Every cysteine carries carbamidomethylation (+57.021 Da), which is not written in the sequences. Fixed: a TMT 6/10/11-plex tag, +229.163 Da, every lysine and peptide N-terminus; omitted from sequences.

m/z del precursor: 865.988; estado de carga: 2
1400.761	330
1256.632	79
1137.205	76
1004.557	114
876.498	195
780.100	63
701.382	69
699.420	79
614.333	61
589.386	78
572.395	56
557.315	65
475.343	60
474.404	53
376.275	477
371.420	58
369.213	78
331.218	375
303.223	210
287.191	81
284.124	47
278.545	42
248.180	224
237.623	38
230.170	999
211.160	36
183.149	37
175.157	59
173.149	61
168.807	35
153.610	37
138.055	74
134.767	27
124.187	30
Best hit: TPEGLQESANVK (prob. 0.99)
Molecular formula: C69[13C]8H129N17[15N]2O25
Calculated mass: 1729.9616 Da
Share of listed intensity explained: 70%
Backbone bonds with an ion: 8 of 11
Source protein: Microtubule-actin cross-linking factor 1, isoforms 1/2/3/4/5 (MACF1, Q9UPN3)
Position in protein: 2020-2031
Assignments: 376.275 y1, 475.343 y2, 589.386 y3, 876.498 y6, 1004.557 y7, 1400.761 y11, 331.218 b1, 557.315 b3, 614.333 b4, 1256.632 b10, 303.223 a1, 284.124 int(PEG), 230.170 tag ion

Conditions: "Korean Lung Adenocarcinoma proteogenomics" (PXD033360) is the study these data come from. Species: Homo sapiens. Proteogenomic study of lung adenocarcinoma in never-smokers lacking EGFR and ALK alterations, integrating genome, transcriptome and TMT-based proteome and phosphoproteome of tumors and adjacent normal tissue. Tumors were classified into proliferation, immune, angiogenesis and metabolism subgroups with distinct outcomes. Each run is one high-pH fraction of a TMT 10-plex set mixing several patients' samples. Recorded for this sample: material: lung tissue; clinical group: never-smoker lung adenocarcinoma without EGFR or ALK alteration; extract: tryptic peptides, high-pH reversed-phase fraction, global proteome; fraction: 7. The proteins had been digested by trypsin. Data were collected with HCD fragmentation on Q Exactive.